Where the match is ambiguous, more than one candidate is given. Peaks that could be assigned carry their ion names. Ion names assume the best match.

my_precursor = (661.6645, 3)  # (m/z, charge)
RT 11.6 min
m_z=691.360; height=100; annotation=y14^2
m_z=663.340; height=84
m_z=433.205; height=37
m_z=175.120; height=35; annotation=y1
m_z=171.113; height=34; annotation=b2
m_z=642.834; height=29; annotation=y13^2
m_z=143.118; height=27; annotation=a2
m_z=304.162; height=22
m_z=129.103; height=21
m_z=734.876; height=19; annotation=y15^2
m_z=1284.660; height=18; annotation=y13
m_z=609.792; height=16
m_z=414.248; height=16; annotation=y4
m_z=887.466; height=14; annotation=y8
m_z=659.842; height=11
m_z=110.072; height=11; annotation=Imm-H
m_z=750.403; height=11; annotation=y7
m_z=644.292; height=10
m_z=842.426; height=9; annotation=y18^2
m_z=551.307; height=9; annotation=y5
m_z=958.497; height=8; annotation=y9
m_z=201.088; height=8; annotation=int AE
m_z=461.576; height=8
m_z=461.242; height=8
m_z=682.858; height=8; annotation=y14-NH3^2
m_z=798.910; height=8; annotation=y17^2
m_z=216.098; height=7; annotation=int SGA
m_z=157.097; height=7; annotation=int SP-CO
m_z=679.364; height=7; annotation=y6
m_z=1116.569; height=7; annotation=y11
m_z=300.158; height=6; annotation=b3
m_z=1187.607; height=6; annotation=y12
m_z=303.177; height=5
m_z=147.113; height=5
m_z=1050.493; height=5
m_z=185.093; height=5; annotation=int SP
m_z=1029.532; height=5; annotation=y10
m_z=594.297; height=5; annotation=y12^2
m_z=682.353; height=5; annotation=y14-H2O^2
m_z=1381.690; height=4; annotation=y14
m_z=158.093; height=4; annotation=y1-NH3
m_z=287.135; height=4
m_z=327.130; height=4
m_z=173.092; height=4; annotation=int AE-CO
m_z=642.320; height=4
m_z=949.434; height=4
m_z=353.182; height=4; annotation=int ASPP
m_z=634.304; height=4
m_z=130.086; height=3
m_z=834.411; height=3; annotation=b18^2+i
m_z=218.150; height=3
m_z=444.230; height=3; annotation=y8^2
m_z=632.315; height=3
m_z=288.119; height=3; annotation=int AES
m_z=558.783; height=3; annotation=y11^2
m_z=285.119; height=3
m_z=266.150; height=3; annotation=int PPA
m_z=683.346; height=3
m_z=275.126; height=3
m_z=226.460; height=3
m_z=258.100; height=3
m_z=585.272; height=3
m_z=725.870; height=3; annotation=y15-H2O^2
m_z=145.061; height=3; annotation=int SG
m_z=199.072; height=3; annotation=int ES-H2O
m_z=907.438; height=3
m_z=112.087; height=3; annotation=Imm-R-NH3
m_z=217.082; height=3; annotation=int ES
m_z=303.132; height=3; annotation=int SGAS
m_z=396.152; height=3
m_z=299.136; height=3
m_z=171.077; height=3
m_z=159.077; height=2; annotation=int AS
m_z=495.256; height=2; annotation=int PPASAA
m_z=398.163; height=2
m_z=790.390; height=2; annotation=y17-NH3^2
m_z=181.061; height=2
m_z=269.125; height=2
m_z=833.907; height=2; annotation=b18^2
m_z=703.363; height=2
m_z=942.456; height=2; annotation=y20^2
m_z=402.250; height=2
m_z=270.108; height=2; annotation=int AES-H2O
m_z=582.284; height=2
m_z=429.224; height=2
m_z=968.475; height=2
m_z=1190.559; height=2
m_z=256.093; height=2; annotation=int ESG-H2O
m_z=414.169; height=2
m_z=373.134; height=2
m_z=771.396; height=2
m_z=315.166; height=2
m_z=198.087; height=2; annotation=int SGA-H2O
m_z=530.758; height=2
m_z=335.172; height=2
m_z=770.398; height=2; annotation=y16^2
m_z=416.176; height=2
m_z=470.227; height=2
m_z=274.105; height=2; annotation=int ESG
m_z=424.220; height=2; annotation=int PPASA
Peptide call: VAESGASPPASAAHAQHPAAR (confidence 99%)
Modified residues: none
Precursor mass error: -0.1 ppm
Explained intensity: 60%
Cleavages seen: 19 of 20
Neutral mass: 1981.972 Da

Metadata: The digest was prepared with trypsin. Precursors were fragmented using HCD.